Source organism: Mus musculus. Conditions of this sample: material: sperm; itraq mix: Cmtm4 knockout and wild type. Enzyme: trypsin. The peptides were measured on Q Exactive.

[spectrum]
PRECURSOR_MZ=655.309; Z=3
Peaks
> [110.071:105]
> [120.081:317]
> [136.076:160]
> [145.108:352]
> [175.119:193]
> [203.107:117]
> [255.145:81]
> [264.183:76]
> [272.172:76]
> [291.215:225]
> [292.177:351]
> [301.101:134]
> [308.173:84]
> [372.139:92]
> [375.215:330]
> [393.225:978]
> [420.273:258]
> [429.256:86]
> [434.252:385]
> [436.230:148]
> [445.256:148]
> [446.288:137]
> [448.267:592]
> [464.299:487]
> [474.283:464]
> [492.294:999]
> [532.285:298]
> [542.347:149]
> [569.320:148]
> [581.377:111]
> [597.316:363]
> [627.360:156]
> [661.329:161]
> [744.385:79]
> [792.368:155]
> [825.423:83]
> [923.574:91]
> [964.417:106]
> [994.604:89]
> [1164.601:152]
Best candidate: [+144.1021]-FAAYFQQGDMESN[-17.0265]GK[+144.1021] (0.70) / something unlisted (0.30)
Peak labels: 434.252 is b3 | 597.316 is b4 | 145.108 is whole tag | 292.177 is b1 | 120.081 is imm(F) | 532.285 is y4 | 291.215 is y1 | 661.329 is y5 | 136.076 is imm(Y) | 792.368 is y6 | 445.256 is y3 | 569.320 is a4 | 964.417 is y8 | 744.385 is b5 | 264.183 is a1